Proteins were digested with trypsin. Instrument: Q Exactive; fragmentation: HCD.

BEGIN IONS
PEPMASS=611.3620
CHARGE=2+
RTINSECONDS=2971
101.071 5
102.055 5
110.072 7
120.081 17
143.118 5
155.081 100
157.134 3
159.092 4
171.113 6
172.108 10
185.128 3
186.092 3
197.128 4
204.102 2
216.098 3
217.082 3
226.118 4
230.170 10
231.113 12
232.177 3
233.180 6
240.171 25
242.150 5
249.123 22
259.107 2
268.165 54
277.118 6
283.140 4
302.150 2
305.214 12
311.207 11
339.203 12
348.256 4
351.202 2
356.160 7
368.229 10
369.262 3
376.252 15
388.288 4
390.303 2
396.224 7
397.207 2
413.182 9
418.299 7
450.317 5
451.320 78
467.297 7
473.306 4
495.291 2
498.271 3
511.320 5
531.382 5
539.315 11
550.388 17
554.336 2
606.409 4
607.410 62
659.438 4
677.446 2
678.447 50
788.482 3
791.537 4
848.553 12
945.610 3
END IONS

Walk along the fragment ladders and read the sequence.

Since the precursor at m/z 611.3620 has charge 2+, its neutral mass is 1220.709 Da.

y ions: C-terminus first, starting mass water plus a proton (19.018):
y1 451.320: +432.302 = K(+304.21)
y2 550.388: +99.068 = V
y3 607.410: +57.022 = G
y4 678.447: +71.037 = A
y5 791.537: +113.090 = L/I
y6 848.553: +57.016 = G
y7 945.610: +97.057 = P
Last y -> MH+ (whole peptide): 276.11 = a mass that would fit E + F

Partial sequence: <gap 276.11>PGLAGVK[TMTpro]. I and L are not distinguished.

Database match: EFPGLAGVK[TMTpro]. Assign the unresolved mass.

276.11 Da is EF, whose residues add up to 276.111.
The peptide's calculated mass is 1220.709 Da.

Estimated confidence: 99%
Peak assignments: int PG 155.081, y1+ 451.320, y3+ 607.410, int PGL 268.165, y4+ 678.447, a2+ 249.123, y2+ 550.388, imm(F) 120.081, y6+ 848.553, int PGLA 339.203, tag ion 305.214, b4-H2O+ 413.182, int PGLAG 396.224, b3-H2O+ 356.160, b2+ 277.118, int GL 171.113, a1+ 102.055, int GLA 242.150, int GL-CO 143.118, y5+ 791.537, y7++ 473.306, int LA-CO 157.134, int LA 185.128, y7+ 945.610, b2-H2O+ 259.107, int FPG 302.150, int PGLAGV 495.291